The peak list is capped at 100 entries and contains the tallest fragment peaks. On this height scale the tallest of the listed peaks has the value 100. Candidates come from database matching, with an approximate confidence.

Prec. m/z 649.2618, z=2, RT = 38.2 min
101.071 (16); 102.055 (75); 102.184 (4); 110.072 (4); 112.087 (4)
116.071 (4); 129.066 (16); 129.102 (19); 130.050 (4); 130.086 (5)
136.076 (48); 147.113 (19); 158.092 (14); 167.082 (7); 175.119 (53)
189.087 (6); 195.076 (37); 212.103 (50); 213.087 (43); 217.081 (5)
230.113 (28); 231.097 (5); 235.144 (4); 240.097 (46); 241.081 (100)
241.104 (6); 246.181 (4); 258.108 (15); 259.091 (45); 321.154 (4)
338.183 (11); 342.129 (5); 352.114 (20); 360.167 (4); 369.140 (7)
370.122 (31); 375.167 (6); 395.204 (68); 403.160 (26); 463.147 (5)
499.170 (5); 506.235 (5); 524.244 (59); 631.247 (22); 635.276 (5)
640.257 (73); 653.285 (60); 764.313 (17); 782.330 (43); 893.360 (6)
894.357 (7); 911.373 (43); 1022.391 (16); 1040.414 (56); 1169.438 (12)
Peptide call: QEEEEEEGYR (prob. 99%)
PTMs: none
Molecular formula: C52H76N14O25
Theoretical neutral mass: 1296.5106 Da
Explained intensity: 73%
Backbone bonds with an ion: 8 of 9
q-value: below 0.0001
Source protein: Uncharacterized protein (LOC100802570, I1N675)
Residues: 308-317
Species: Glycine max
Measured neutral mass: 1296.509 Da
Peak assignments:
175.119	y(1)
338.183	y(2)
395.204	y(3)
524.244	y(4)
653.285	y(5)
782.330	y(6)
911.373	y(7)
1040.414	y(8)
258.108	b(2)
158.092	y(1)-NH3
321.154	y(2)-NH3
506.235	y(4)-H2O
635.276	y(5)-H2O
764.313	y(6)-H2O
893.360	y(7)-H2O
240.097	b(2)-H2O
241.081	b(2)-NH3
369.140	b(3)-H2O
370.122	b(3)-NH3
499.170	b(4)-NH3
101.071	a(1)
230.113	a(2)
640.257	p-H2O^2+
231.097	internal EE-CO
259.091	internal EE
102.055	E immonium
112.087	R-NH3 immonium
136.076	Y immonium
894.357	y(7)-H2O 13C

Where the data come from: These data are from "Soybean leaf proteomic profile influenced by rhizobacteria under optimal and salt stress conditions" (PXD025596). In terms of species, the sample is from Glycine max. Sample conditions: material: leaf; setting: growth chamber, vermiculite; time: 28 days after planting. Digested with trypsin. MS/MS acquired on Q Exactive HF.